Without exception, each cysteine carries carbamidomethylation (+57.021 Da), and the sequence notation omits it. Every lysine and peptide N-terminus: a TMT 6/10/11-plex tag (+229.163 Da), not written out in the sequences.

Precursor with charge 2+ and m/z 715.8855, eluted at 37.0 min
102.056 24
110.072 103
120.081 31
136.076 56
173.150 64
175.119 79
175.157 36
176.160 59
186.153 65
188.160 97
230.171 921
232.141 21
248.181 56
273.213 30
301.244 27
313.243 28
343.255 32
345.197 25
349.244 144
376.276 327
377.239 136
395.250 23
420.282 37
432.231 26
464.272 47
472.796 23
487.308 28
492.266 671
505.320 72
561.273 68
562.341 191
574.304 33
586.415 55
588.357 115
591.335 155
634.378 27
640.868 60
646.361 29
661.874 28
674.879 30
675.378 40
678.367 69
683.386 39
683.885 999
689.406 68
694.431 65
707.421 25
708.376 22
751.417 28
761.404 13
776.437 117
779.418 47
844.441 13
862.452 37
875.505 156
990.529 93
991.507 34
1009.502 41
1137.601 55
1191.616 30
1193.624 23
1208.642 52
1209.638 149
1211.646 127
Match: FDVSTM(ox)EK
P(correct): 99%
Runners-up: nothing close
Mods: oxidation on M6
Monoisotopic mass: 1429.7529 Da
Error: +2.5 ppm
From protein: Transforming growth factor beta-2 proprotein (Tgfb2, P27090)
Residues: 132-139
Taxon: Mus musculus
Precursor neutral mass: 1429.756 Da
Order not fixed by the main ion series: none
Ions assigned:
- 102.056: imm. E
- 120.081: imm. F
- 230.171: intact tag
- 349.244: a1
- 376.276: y1
- 377.239: b1
- 464.272: a2
- 487.308: y2-H2O
- 492.266: b2
- 505.320: y2
- 588.357: y3-CH4SO
- 591.335: b3
- 678.367: b4
- 683.885: p-CH4SO++
- 689.406: y4-CH4SO
- 751.417: a5
- 761.404: b5-H2O
- 776.437: y5-CH4SO
- 779.418: b5
- 862.452: b6-CH4SO
- 875.505: y6-CH4SO
- 990.529: y7-CH4SO

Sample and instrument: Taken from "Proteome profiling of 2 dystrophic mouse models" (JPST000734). The sample was sourced from Mus musculus. Sample conditions: strain: C57BL/6 background; material: tibialis anterior muscle; health: mixed: healthy and Duchenne muscular dystrophy models; multiplexed genotypes: wild type, mdx, mdx52 (3 mice each); fraction: IEF fraction 37. The digestion used trypsin. Tandem mass spectra were obtained on Q Exactive by means of HCD fragmentation.